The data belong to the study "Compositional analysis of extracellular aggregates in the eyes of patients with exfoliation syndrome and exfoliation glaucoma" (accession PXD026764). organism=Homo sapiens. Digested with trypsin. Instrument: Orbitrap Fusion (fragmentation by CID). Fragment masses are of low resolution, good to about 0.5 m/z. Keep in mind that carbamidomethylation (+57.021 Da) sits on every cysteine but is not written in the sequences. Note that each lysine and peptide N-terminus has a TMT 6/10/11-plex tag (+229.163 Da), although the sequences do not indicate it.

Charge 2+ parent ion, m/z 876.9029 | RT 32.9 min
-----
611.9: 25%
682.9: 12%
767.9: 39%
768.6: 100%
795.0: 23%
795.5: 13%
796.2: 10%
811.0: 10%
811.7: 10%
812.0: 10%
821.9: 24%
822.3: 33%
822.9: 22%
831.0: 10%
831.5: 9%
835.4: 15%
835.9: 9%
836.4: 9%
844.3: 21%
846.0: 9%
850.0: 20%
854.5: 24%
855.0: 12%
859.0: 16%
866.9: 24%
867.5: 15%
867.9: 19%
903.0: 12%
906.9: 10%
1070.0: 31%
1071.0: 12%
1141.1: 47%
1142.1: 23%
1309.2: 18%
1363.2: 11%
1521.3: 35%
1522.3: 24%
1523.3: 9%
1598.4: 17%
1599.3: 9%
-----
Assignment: CTCAQGYAPAPDGR (98%)
Theoretical neutral mass: 1751.7922 Da; Precursor mass error: -0.6 ppm; Intensity explained: 38%; Cleavages seen: 7 of 13; Protein: Latent-transforming growth factor beta-binding protein 3 (LTBP3, Q9NS15); Location: 768-781; Taxon: Homo sapiens; Stretches of unproven order: T2-Q5, P9-A10, P11-D12, G13-R14
Identified fragments:
y6	611.9
y7	682.9
y8	846.0
y9	903.0
y13	1363.2
b5	850.0
b6	906.9
b7	1070.0
b8	1141.1
b10	1309.2
b12	1521.3
p-H2O^2+	867.5
b7 isotope	1071.0
b8 isotope	1142.1
b12 isotope	1522.3